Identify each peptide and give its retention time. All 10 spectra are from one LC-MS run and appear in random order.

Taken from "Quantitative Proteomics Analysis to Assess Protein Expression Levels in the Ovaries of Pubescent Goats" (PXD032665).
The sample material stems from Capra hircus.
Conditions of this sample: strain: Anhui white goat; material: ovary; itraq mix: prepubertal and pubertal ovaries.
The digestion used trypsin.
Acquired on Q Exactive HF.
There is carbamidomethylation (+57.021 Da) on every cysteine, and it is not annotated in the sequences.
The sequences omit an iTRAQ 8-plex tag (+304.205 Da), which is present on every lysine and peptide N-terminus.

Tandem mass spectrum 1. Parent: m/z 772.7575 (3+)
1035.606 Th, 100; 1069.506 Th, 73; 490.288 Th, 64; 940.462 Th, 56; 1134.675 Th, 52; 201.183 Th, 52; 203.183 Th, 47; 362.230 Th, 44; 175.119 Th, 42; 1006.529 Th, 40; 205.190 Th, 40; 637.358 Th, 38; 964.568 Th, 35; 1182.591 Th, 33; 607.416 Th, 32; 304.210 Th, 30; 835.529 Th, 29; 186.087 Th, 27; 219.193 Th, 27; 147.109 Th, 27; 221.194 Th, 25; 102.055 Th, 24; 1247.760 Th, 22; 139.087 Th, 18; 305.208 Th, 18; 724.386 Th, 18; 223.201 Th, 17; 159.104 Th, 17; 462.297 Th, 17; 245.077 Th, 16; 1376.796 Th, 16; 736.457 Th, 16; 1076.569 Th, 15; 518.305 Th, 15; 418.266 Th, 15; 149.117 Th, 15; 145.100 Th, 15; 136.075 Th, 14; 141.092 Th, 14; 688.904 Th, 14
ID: GQFSTDELVAEVEKR
Probability correct: 99%
Other contenders: nothing close
Assignments:
102.055	E immonium
175.119	y1
245.077	internal DE
304.210	y2^2
362.230	b1
418.266	y4^2
462.297	a2
490.288	b2
518.305	y6^2
607.416	y2
637.358	b3
688.904	y9^2
724.386	b4
736.457	y3
835.529	y4
940.462	b6
964.568	y5
1035.606	y6
1069.506	b7
1134.675	y7
1182.591	b8
1247.760	y8
1376.796	y9
Retention time: 44.5 min

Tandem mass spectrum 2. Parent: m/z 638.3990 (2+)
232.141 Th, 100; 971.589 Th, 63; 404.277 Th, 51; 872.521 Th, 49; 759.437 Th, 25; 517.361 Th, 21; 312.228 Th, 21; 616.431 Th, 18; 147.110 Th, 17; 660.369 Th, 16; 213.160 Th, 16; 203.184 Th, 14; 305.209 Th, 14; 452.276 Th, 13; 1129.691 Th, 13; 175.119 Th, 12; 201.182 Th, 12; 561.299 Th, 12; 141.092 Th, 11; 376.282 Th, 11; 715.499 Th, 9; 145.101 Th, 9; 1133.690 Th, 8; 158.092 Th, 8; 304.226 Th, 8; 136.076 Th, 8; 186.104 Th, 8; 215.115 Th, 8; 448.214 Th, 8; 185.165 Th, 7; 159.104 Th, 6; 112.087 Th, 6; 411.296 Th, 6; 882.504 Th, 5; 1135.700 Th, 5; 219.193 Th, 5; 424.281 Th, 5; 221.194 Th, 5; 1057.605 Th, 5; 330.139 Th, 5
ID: VIVVITDGR
Probability correct: 99%
Other contenders: nothing close
Assignments:
112.087	R-17 immonium
158.092	y1-17
175.119	y1
185.165	internal IV-28
213.160	internal IV
215.115	y2-17
232.141	y2
312.228	internal IVV
330.139	y3-17
376.282	a1
404.277	b1
448.214	y4
517.361	b2
561.299	y5
616.431	b3
660.369	y6
715.499	b4
759.437	y7
872.521	y8
Retention time: 48.2 min

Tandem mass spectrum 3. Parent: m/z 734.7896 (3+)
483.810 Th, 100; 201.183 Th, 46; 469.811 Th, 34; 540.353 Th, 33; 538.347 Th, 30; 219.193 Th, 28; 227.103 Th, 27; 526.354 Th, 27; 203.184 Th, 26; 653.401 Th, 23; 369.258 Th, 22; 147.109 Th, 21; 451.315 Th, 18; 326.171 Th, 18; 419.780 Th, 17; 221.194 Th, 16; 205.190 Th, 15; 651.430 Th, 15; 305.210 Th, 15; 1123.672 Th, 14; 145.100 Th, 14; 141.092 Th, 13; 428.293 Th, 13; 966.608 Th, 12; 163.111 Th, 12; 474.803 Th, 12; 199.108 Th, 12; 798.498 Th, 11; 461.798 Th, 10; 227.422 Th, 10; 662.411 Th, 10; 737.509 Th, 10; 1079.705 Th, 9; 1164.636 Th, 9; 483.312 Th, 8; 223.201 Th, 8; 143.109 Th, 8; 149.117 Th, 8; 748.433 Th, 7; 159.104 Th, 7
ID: KTQIPEVFLSK
Probability correct: 99%
Other contenders: nothing close
Assignments:
199.108	internal PE-28
227.103	internal PE
305.210	intact tag
326.171	internal PEV
369.258	b1^2
419.780	b2^2
451.315	y1
474.803	b3-18^2
483.810	b3^2
538.347	y2
540.353	b4^2
651.430	y3
653.401	b6^2
737.509	b1
798.498	y4
966.608	b3
1079.705	b4
1123.672	y7
Retention time: 44.1 min

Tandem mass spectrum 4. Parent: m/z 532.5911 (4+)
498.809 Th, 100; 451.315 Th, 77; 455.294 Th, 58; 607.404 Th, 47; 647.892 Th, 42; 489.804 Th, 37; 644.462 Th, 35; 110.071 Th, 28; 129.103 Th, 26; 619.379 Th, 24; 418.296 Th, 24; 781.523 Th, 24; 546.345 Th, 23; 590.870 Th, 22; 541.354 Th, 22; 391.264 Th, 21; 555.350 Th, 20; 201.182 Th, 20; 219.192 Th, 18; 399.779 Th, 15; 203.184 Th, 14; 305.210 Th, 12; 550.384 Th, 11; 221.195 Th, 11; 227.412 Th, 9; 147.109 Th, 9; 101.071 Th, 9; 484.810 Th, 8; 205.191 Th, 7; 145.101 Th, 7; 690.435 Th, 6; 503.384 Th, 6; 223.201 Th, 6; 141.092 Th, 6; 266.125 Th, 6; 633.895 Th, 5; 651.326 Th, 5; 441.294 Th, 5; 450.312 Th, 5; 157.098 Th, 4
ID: LLIHQSLAGGIIGVK
Probability correct: 99%
Other contenders: nothing close
Assignments:
101.071	Q immonium
110.071	H immonium
129.103	internal GV-28
157.098	internal GV
266.125	internal HQ
305.210	intact tag
391.264	b4^2
418.296	b1
451.315	y1
455.294	b5^2
489.804	b6-18^2
498.809	b6^2
503.384	a2
546.345	b7-18^2
550.384	y2
555.350	b7^2
590.870	b8^2
607.404	y3
619.379	b9^2
644.462	b3
647.892	b10^2
781.523	b4
Retention time: 49.1 min

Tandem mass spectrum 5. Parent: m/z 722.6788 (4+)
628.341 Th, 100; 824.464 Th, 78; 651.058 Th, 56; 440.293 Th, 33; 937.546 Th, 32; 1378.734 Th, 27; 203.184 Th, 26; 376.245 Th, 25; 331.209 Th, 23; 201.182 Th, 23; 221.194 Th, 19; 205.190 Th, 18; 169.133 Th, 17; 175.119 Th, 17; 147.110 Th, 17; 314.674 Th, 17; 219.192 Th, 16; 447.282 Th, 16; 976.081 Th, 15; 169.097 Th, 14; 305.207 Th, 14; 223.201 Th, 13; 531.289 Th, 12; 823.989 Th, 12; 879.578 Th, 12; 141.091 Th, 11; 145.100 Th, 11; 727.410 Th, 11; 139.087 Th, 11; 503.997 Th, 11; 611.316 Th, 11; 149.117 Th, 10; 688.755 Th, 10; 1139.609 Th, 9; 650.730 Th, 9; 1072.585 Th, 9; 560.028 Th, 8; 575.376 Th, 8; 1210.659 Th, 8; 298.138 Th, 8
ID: AAKPTKPAASDLPVPAEGVR
Probability correct: 99%
Other contenders: nothing close
Assignments:
169.097	internal PA
175.119	y1
298.138	internal PAE
314.674	y6^2
331.209	y3
376.245	b1
440.293	b3^2
447.282	b2
503.997	b6^3
531.289	y5
560.028	b8^3
611.316	y6-17
628.341	y6
651.058	b11^3
688.755	b12^3
727.410	y7
824.464	y8
879.578	b3
937.546	y9
976.081	b11^2
1139.609	y11
1210.659	y12
1378.734	y14
Retention time: 34.6 min

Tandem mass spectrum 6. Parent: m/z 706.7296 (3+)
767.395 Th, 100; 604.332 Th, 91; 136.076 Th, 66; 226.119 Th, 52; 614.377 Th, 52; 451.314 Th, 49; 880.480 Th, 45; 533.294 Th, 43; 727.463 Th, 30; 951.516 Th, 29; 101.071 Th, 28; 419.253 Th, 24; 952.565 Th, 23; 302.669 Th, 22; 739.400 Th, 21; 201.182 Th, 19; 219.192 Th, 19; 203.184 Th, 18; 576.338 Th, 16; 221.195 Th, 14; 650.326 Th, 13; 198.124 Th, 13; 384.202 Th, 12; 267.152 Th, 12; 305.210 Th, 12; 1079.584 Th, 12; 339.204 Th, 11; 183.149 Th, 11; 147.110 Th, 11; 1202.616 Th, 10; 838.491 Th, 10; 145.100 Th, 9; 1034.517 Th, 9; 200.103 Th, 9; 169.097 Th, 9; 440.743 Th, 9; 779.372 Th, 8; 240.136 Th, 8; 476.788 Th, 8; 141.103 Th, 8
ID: NNAYLAQSPQLYK
Probability correct: 99%
Other contenders: nothing close
Assignments:
101.071	Q immonium
136.076	Y immonium
198.124	internal PQ-28
200.103	internal AQ
226.119	internal PQ
305.210	intact tag
419.253	b1
451.314	y1
476.788	y5^2
533.294	b2
576.338	a3
604.332	b3
614.377	y2
727.463	y3
739.400	a4
767.395	b4
838.491	y4-17
880.480	b5
951.516	b6
952.565	y5
1079.584	b7
Retention time: 38.5 min

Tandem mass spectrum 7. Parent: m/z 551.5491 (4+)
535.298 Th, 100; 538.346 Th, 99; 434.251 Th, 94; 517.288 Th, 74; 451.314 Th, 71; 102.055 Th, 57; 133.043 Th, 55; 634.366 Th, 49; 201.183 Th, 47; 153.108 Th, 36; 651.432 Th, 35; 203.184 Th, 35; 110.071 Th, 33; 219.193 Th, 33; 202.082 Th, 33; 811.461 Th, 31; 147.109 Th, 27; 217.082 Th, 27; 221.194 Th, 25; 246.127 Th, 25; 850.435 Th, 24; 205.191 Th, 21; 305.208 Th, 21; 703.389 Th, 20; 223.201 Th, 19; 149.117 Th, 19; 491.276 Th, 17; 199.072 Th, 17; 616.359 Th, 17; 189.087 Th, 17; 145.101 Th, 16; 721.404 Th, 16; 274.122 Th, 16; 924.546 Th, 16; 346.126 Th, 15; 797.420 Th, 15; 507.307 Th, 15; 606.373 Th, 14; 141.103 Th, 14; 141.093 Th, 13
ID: ETVSEESNVLCLSK
Probability correct: 99%
Other contenders: nothing close
Assignments:
102.055	E immonium
133.043	C(cam) immonium
189.087	internal SE-28
199.072	internal SE-18
202.082	internal SN
217.082	internal SE
246.127	internal LC-28
274.122	internal LC
305.208	intact tag
434.251	b1
451.314	y1
507.307	a2
517.288	b2-18
535.298	b2
538.346	y2
606.373	a3
616.359	b3-18
634.366	b3
651.432	y3
703.389	b4-18
721.404	b4
811.461	y4
850.435	b5
924.546	y5
Retention time: 40.8 min

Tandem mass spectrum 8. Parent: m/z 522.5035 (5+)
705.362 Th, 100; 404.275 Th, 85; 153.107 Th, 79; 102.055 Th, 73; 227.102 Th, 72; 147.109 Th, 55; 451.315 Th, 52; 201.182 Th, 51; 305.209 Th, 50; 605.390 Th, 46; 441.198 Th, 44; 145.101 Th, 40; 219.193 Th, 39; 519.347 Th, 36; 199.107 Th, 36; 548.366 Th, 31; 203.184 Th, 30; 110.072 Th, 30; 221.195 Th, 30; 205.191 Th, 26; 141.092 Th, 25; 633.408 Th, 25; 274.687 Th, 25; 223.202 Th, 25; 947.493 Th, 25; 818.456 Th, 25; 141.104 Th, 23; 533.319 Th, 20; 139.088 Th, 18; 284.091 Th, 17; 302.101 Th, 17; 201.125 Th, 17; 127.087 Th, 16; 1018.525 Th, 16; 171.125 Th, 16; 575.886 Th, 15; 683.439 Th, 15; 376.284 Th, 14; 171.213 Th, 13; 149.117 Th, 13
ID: VEGDLEAPEVDIKGPK
Probability correct: 99%
Other contenders: nothing close
Assignments:
102.055	E immonium
274.687	y2^2
305.209	intact tag
376.284	a1
404.275	b1
441.198	internal PEVD
451.315	y1
519.347	y4^2
533.319	b2
548.366	y2
575.886	y5^2
605.390	y3
633.408	y6^2
705.362	b4
818.456	b5
947.493	b6
1018.525	b7
Retention time: 40.8 min

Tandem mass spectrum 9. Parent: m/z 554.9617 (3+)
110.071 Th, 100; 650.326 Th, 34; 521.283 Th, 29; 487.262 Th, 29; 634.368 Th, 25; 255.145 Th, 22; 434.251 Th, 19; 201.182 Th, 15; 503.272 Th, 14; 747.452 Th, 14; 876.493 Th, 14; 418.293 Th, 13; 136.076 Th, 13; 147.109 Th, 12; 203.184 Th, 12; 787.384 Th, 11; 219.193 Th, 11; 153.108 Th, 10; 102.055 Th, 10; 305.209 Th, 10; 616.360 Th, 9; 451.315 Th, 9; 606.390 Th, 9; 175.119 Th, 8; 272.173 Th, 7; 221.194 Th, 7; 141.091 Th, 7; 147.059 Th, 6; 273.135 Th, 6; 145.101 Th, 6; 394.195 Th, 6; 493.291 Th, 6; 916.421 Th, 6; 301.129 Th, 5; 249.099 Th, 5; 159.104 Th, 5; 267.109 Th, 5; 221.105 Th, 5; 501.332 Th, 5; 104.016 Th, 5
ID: ESLLEHYGGTPR
Probability correct: 99%
Other contenders: nothing close
Assignments:
102.055	E immonium
110.071	H immonium
136.076	Y immonium
175.119	y1
249.099	internal EH-18
255.145	y2-17
267.109	internal EH
272.173	y2
273.135	internal HY-28
301.129	internal HY
305.209	intact tag
394.195	y7^2
434.251	b1
487.262	y5
493.291	a2
503.272	b2-18
521.283	b2
616.360	b3-18
634.368	b3
650.326	y6
747.452	b4
787.384	y7
876.493	b5
916.421	y8
Retention time: 36.2 min

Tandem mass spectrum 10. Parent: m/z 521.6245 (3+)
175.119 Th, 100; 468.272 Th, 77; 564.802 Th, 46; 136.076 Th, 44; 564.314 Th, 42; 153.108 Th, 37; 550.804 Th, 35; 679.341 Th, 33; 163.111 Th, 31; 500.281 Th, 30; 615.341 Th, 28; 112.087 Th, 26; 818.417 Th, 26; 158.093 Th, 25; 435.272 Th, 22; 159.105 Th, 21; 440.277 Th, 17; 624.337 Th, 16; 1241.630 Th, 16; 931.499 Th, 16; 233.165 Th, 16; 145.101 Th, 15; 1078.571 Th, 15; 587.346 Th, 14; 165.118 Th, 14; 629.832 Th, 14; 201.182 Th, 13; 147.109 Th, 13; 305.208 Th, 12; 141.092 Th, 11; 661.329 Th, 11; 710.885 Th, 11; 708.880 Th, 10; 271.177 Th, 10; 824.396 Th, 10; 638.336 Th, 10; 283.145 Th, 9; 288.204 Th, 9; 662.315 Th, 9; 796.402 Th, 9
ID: YFIRDEFLR
Probability correct: 99%
Other contenders: nothing close
Assignments:
112.087	R-17 immonium
136.076	Y immonium
158.093	y1-17
175.119	y1
271.177	y2-17
288.204	y2
435.272	y3
440.277	a1
468.272	b1
500.281	b5^2
564.314	y4
564.802	b6^2
587.346	a2
615.341	b2
629.832	b7-17^2
638.336	b7^2
661.329	y5-18
662.315	y5-17
679.341	y5
818.417	y6-17
931.499	y7-17
1078.571	y8-17
Retention time: 44.5 min